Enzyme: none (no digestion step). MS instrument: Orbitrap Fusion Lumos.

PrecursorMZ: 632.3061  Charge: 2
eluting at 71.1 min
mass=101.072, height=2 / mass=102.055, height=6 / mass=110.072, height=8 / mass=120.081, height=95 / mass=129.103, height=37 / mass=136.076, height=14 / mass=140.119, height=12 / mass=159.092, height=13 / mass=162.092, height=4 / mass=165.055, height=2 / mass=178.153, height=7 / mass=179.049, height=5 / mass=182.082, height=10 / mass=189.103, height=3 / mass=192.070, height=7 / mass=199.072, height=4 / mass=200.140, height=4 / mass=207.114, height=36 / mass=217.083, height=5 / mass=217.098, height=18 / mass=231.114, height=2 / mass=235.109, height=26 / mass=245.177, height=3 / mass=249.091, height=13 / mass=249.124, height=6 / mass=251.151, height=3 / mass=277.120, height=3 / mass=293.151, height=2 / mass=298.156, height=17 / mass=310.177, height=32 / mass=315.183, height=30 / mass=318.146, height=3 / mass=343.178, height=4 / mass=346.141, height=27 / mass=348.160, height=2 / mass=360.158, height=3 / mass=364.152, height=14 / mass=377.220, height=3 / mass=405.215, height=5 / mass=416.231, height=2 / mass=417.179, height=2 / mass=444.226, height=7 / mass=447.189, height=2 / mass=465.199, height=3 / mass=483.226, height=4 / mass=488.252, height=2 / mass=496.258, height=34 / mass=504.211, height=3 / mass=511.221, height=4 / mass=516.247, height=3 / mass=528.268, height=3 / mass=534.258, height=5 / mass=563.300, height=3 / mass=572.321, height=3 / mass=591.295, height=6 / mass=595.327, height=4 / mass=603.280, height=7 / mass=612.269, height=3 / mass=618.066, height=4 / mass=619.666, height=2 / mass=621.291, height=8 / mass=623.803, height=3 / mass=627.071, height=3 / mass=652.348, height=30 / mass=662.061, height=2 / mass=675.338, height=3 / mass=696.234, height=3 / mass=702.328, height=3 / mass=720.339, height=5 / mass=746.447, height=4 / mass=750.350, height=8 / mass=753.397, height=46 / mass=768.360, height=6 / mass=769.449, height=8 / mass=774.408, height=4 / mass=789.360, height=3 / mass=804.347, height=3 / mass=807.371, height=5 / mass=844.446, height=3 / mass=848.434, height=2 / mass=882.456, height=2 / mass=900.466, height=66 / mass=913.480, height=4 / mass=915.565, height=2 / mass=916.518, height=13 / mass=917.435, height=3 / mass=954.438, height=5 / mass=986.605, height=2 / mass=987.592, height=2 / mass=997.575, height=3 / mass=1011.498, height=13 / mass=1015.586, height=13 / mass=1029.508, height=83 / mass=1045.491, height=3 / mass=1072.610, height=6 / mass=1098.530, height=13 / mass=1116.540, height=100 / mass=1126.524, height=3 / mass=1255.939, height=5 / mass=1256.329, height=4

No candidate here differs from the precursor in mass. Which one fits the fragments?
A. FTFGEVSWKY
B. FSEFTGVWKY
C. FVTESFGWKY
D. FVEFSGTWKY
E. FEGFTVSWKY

FSEFTGVWKY (B).

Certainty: confident
Labelled peaks: 102.055 imm(E); 120.081 imm(F); 136.076 imm(Y); 159.092 imm(W); 182.082 y1; 199.072 internal SE-H2O; 207.114 a2; 217.083 internal SE; 217.098 b2-H2O; 231.114 internal FT-H2O; 235.109 b2; 249.124 internal FT; 277.120 internal EF; 293.151 y2-NH3; 310.177 y2; 315.183 internal WK; 343.178 internal GVW; 346.141 b3-H2O; 364.152 b3; 405.215 internal FTGV; 444.226 internal TGVW; 465.199 internal SEFT; 483.226 a4; 496.258 y3; 511.221 b4; 595.327 y4; 612.269 b5; 652.348 y5; 750.350 b7-H2O; 753.397 y6; 768.360 b7; 882.456 y7-H2O; 900.466 y7; 954.438 b8; 1011.498 y8-H2O; 1029.508 y8; 1098.530 y9-H2O; 1116.540 y9